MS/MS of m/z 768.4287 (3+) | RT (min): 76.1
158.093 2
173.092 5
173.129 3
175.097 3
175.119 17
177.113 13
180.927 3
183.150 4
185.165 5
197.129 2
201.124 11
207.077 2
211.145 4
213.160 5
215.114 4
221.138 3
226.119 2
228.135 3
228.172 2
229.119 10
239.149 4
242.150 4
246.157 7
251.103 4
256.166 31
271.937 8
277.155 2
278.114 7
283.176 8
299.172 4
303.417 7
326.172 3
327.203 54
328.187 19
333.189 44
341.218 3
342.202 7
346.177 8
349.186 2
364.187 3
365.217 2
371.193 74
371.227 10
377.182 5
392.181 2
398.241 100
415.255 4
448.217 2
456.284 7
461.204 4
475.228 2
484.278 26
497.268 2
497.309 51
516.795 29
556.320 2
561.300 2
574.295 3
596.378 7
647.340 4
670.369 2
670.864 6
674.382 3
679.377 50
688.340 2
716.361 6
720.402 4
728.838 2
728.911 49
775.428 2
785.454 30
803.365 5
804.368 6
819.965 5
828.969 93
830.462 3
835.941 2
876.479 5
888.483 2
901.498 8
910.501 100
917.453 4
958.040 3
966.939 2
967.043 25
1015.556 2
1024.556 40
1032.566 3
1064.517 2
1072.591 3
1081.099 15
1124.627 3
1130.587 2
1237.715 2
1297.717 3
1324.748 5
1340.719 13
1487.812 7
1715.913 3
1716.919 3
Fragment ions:
y1: 175.119
y2: 246.157
y3: 333.189
y4: 448.217
y5: 561.300
y6: 674.382
y7: 775.428
y8: 876.479
y9²⁺: 516.795
y12²⁺: 679.377
y13²⁺: 728.911
y14²⁺: 785.454
y15²⁺: 828.969
y16²⁺: 910.501
y17²⁺: 967.043
y18²⁺: 1024.556
y19²⁺: 1081.099
b2: 256.166
b3: 371.193
b4: 484.278
b5: 647.340
y1-NH3: 158.093
y9-NH3: 1015.556
y10-NH3: 1130.587
y12-NH3: 1340.719
y12-H2O²⁺: 670.369
y12-NH3²⁺: 670.864
y13-NH3²⁺: 720.402
y15-H2O²⁺: 819.965
y16-H2O²⁺: 901.498
y17-H2O²⁺: 958.040
y19-NH3²⁺: 1072.591
b6-H2O: 716.361
a2: 228.172
a4: 456.284
int SI-CO: 173.129
int PI-CO: 183.150
int IV-CO: 185.165
int VP: 197.129
int SI: 201.124
int PI: 211.145
int IV: 213.160
int ID: 229.119
int YS: 251.103
int LY: 277.155
int PID: 326.172
int IDL: 342.202
int LYS-H2O: 346.177
int LYS: 364.187
int DLY: 392.181
ID: (+43.01)-VIDLYSIVPIDRTTLLDSAR
Assignment confidence: strong, 90%
Monoisotopic mass: 2302.2533 Da; Precursor mass error: +4.8 ppm; Backbone bonds with an ion: 17 of 19; Protein match: Transketolase (tktA, A0A0S4KS21); Stretches of unproven order: P9-D11

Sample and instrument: organism=Candidatus Nitrospira inopinata. Enzyme used for proteolysis: trypsin. MS/MS on Q Exactive HF, fragmentation by HCD.